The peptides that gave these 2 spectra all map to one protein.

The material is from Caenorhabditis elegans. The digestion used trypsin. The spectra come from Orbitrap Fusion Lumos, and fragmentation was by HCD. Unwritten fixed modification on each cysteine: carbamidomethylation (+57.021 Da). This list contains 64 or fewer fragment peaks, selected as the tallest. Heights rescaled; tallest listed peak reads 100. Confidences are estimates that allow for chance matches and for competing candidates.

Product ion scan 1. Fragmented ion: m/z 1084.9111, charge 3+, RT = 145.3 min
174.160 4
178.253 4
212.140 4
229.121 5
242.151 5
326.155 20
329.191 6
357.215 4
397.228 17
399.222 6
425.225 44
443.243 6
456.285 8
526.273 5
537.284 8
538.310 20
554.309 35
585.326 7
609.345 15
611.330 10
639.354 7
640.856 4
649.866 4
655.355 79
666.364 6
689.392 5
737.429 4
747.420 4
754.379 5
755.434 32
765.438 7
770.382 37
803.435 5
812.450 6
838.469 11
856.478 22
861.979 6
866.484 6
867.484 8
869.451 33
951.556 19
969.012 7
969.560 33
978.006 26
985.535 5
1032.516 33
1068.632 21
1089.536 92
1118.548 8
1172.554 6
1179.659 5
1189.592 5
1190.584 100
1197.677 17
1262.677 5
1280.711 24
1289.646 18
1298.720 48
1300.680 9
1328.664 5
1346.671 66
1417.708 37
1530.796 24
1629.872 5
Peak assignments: 229.121 (int. EV), 242.151 (int. IAG), 326.155 (int. PPM), 329.191 (y3), 357.215 (b3), 399.222 (int. VVEA), 425.225 (int. PPMV), 456.285 (b4), 537.284 (y5-17), 538.310 (int. PPMVI), 554.309 (y5), 585.326 (b5), 609.345 (int. PPMVIA), 640.856 (b12-18^2), 649.866 (b12^2), 655.355 (y6), 689.392 (b13-18^2), 737.429 (b7-18), 755.434 (b7), 770.382 (y7), 803.435 (b15-18^2), 812.450 (b15^2), 838.469 (b8-18), 856.478 (b8), 861.979 (b16^2), 869.451 (y8), 951.556 (b9-18), 969.012 (y19-18^2), 969.560 (b9), 978.006 (y19^2), 1032.516 (y9), 1068.632 (b10), 1089.536 (y10), 1179.659 (b11-18), 1190.584 (y11), 1197.677 (b11), 1280.711 (b12-18), 1289.646 (y12), 1298.720 (b12), 1328.664 (y13-18), 1346.671 (y13), 1417.708 (y14), 1530.796 (y15), 1629.872 (y16)
First choice: KEVVEAVTIVETPPMVIAGVTGYVDTPQGPR
Match confidence: 0.99
Other contenders: -

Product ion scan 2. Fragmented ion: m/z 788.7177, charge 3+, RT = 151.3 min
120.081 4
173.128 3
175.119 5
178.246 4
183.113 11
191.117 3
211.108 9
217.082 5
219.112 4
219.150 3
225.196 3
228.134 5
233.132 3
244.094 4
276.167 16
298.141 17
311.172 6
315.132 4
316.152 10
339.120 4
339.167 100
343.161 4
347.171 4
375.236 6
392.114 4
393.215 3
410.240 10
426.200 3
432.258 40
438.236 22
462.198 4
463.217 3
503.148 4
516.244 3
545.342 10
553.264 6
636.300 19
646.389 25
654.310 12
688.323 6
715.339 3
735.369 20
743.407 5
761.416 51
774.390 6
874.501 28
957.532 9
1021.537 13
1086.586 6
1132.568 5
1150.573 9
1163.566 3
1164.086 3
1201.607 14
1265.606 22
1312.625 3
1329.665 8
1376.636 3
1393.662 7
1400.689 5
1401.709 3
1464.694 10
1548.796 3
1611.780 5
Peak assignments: 120.081 (Imm-F), 175.119 (y1), 183.113 (a2), 191.117 (int. FA-28), 211.108 (b2), 217.082 (int. DT), 219.112 (int. FA), 228.134 (int. VQ), 244.094 (int. QD), 276.167 (y2), 298.141 (int. VDT-18), 311.172 (a3), 315.132 (int. AQD), 316.152 (int. VDT), 339.167 (b3), 343.161 (int. QVD), 347.171 (int. FAQ), 375.236 (y3), 392.114 (int. DEM[Oxidation]), 410.240 (a4), 432.258 (y4), 438.236 (b4), 462.198 (int. FAQD), 463.217 (int. DTVF), 545.342 (y5), 553.264 (b5), 636.300 (b6-18), 646.389 (y6), 654.310 (b6), 735.369 (b7-18), 743.407 (y7-18), 761.416 (y7), 874.501 (y8), 957.532 (y9-64), 1021.537 (y9), 1086.586 (y10-64), 1132.568 (y10-18), 1150.573 (y10), 1201.607 (y11-64), 1265.606 (y11), 1329.665 (y12-64), 1376.636 (y12-17), 1393.662 (y12), 1464.694 (y13), 1611.780 (y14)
First choice: [Gln->pyro-Glu]-QVQVDTVFAQDEM[Oxidation]IDTIGVTR
Match confidence: 0.99
Other contenders: -

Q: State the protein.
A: Large ribosomal subunit protein uL3 (rpl-3, P50880).

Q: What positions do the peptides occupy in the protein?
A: KEVVEAVTIVETPPMVIAGVTGYVDTPQGPR (70-100), QVQVDTVFAQDEMIDTIGVTR (204-224).

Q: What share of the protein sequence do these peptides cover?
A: 52 out of 401 residues (13%).